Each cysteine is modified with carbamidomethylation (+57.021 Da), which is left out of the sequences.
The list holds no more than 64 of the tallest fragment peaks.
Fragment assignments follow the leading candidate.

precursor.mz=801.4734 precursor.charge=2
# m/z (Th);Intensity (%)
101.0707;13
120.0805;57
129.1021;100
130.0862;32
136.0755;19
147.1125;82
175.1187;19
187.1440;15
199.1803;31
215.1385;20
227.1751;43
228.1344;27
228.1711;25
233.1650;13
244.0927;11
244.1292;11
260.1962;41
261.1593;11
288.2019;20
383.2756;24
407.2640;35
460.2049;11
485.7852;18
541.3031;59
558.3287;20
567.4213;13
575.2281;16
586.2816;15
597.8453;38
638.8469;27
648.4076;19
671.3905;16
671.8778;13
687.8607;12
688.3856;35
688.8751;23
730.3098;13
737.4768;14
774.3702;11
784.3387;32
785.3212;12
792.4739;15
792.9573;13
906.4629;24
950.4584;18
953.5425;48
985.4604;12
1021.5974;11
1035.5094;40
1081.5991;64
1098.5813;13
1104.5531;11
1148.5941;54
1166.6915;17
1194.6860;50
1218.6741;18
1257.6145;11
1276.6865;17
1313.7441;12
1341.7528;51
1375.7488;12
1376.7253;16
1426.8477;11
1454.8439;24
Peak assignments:
* 147.11 = y1+
* 558.33 = y6+
* 906.46 = y9+
* 1035.51 = y10+
* 1148.59 = y11+
* 1276.69 = y12+
* 638.85 = y12++
* 1375.75 = y13+
* 688.39 = y13++
* 227.18 = b2+
* 567.42 = b5+
* 129.10 = y1-H2O+
* 130.09 = y1-NH3+
* 228.17 = y2-H2O+
* 1194.69 = b11-H2O+
* 597.85 = b11-H2O++
* 199.18 = a2+
* 792.96 = precursor-NH3++
* 244.13 = int. GSV
* 120.08 = immonium F
Hits:
  LIVKLESFNPAGSVK - moderate
  LIVKIESFNPAGSVK - very low
Likely also present: ILRPASVTDQIFIK/2 at m/z 800.97, with y2+ 260.20, b3+ 383.28, y3+ 407.26, y5+ 648.41, b9+ 953.54, b10+ 1081.60, y11+ 1218.67, b12+ 1341.75

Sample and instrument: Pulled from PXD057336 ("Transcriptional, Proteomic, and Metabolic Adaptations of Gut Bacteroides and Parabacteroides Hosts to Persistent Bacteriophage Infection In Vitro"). Proteolysis was carried out with trypsin. The peptide ions were fragmented by HCD; the mass spectrometer was Orbitrap Exploris 480.